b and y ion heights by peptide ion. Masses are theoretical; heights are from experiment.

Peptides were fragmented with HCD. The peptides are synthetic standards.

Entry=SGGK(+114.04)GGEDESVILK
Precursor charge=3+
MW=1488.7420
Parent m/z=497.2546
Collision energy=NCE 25
145.061;34.0 b2, 147.113;28.0 y1, 202.082;6.0 b3, 222.614;4.0 b4 2+
236.678;2.0 y4 2+, 251.124;2.0 b5 2+, 260.197;36.0 y2, 280.194;4.0 y5 2+
344.156;15.0 b7 2+, 344.716;3.0 y6 2+, 373.281;34.0 y3, 401.670;21.0 b8 2+
402.229;13.0 y7 2+, 444.220;18.0 b4, 472.349;25.0 y4, 501.242;10.0 b5
509.707;4.0 b10 2+, 523.772;4.0 y10 2+, 558.263;12.0 b6, 559.381;100.0 y5
615.784;3.0 b12 2+, 644.841;28.0 y11 2+, 673.352;56.0 y12 2+, 687.306;25.0 b7
688.424;32.0 y6, 701.862;35.0 y13 2+, 802.333;20.0 b8, 803.451;77.0 y7
931.375;7.0 b9, 932.494;7.0 y8, 989.515;6.0 y9, 1018.407;6.0 b10
1046.536;25.0 y10, 1117.476;10.0 b11

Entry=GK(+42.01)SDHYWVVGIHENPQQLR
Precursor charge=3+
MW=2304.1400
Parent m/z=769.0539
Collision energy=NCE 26
228.134;26.0 b2, 511.262;100.0 y8 2+, 586.280;18.0 b10 2+, 596.315;44.0 y10 2+
645.849;21.0 y11 2+, 711.352;45.0 b12 2+, 730.315;15.0 b6, 755.416;95.0 y6
775.873;68.0 b13 2+, 788.423;22.0 y13 2+, 832.894;20.0 b14 2+, 869.955;38.0 y14 2+
884.458;88.0 y7, 938.484;20.0 y15 2+, 1015.463;41.0 b8, 1021.517;43.0 y8
1039.514;55.0 y17 2+, 1114.532;19.0 b9, 1171.553;43.0 b10, 1191.623;16.0 y10
1284.637;44.0 b11

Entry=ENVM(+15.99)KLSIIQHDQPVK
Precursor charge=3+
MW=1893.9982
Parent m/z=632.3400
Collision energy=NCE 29
147.113;69.2 y1, 244.093;46.1 b2, 246.181;15.4 y2, 343.161;7.7 b3
343.234;38.5 y3, 362.193;30.8 y6 2+, 426.222;7.7 y7 2+, 471.293;23.1 y4
482.764;23.1 y8 2+, 582.822;30.8 y10 2+, 586.320;38.5 y5, 639.364;30.8 y11 2+
703.412;30.8 y12 2+, 712.864;15.4 b12 2+, 723.378;100.0 y6, 818.408;23.1 b7
826.464;30.8 y14 2+, 851.437;53.9 y7, 931.492;23.1 b8, 964.521;30.8 y8
1164.637;15.4 y10

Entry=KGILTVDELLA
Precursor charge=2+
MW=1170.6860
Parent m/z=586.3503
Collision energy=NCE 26
203.139;17.0 y2, 412.292;2.0 b4, 428.742;6.0 b8 2+, 485.284;6.0 b9 2+
513.340;1.0 b5, 541.826;2.0 b10 2+, 612.408;2.0 b6, 727.435;3.0 b7
856.477;39.0 b8, 969.562;100.0 b9, 1082.646;3.0 b10

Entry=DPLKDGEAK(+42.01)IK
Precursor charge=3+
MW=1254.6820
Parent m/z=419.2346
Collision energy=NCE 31
147.113;36.0 y1, 213.087;18.0 b2, 215.655;3.0 y3 2+, 227.637;3.0 b4 2+
251.173;10.0 y4 2+, 260.197;52.0 y2, 326.171;6.0 b3, 430.302;70.0 y3
454.266;7.0 b4, 465.766;81.0 y8 2+, 501.340;100.0 y4, 522.308;45.0 y9 2+
569.293;1.0 b5, 570.835;12.0 y10 2+, 626.314;4.0 b6, 630.382;8.0 y5
687.404;36.0 y6, 755.357;4.0 b7, 802.430;100.0 y7, 930.525;15.0 y8
1043.609;3.0 y9

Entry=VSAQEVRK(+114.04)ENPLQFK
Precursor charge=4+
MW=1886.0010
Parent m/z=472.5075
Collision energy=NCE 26
147.113;7.0 y1, 187.108;21.0 b2, 294.181;9.0 y2, 316.692;55.0 y5 2+
386.203;2.0 b4, 419.218;2.0 b10 3+, 422.240;17.0 y3, 451.569;1.0 b11 3+
458.261;8.0 y10 3+, 489.263;3.0 b12 3+, 515.246;6.0 b5, 535.324;9.0 y4
543.962;17.0 y12 3+, 559.304;8.0 y8 2+, 567.641;45.0 y13 3+, 571.302;8.0 b9 2+
596.651;100.0 y14 3+, 628.323;8.0 b10 2+, 632.377;57.0 y5, 637.354;14.0 y9 2+
686.888;19.0 y10 2+, 746.420;12.0 y6, 751.410;62.0 y11 2+, 815.439;49.0 y12 2+
850.958;2.0 y13 2+, 875.462;2.0 y7

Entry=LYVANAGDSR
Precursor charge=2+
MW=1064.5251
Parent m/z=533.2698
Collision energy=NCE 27
262.151;23.0 y2, 277.155;92.0 b2, 310.143;2.0 y6 2+, 376.223;22.0 b3
377.178;2.0 y3, 395.196;10.0 y8 2+, 434.199;21.0 y4, 447.260;5.0 b4
476.728;6.0 y9 2+, 505.237;15.0 y5, 561.303;2.0 b5, 619.279;40.0 y6
632.340;2.0 b6, 690.317;86.0 y7, 789.385;100.0 y8, 952.448;9.0 y9